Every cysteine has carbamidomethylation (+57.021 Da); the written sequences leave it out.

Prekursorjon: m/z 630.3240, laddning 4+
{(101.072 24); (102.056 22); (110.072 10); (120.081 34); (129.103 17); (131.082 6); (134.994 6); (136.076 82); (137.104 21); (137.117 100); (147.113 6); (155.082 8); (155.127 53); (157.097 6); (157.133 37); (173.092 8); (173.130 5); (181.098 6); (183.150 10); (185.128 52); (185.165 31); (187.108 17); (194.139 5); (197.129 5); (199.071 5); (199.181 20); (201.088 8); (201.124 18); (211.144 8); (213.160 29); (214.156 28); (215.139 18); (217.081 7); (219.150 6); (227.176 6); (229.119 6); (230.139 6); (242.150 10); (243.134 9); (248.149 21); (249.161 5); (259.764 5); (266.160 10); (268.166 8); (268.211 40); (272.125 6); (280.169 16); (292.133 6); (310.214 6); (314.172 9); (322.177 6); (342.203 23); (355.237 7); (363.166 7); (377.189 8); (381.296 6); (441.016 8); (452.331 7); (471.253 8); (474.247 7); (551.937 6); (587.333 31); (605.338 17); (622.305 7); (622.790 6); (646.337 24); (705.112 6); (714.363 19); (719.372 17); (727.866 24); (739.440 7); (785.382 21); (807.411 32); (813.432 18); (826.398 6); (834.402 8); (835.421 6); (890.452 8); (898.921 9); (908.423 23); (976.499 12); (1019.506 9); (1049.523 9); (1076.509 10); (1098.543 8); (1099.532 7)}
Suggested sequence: EK[+8.0142]EPIVGSTDYGK[+8.0142]DEDSAEALLK[+8.0142]
Confidence: 99%
Intensity explained: 39%; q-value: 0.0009; Source protein: Spectrin alpha chain, non-erythrocytic 1 (SPTAN1, Q13813)
Assigned peaks: 102.056 (a1), 136.076 (Imm-Y), 137.117 (y1-H2O), 155.127 (y1), 248.149 (b2-H2O), 266.160 (b2), 268.211 (y2), 272.125 (int. AEA), 310.214 (int. PIV), 314.172 (int. EAL), 377.189 (b3-H2O), 381.296 (y3), 452.331 (y4), 474.247 (b13^3), 587.333 (b5-H2O), 605.338 (b5), 646.337 (y12^2), 727.866 (y13^2), 739.440 (y7), 785.382 (y14^2), 898.921 (y17-H2O^2), 1098.543 (y10)

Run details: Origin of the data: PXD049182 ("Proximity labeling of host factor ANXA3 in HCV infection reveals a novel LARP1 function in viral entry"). Conditions of this sample: organism: Homo sapiens; hepatitis C virus; strain: Huh7.5; material: cell lysate streptavidin pull-down; extract: biotinylated proteins, streptavidin enrichment, in-gel trypsin digest. Protease used: trypsin. Note that the data were acquired on Q Exactive with HCD fragmentation.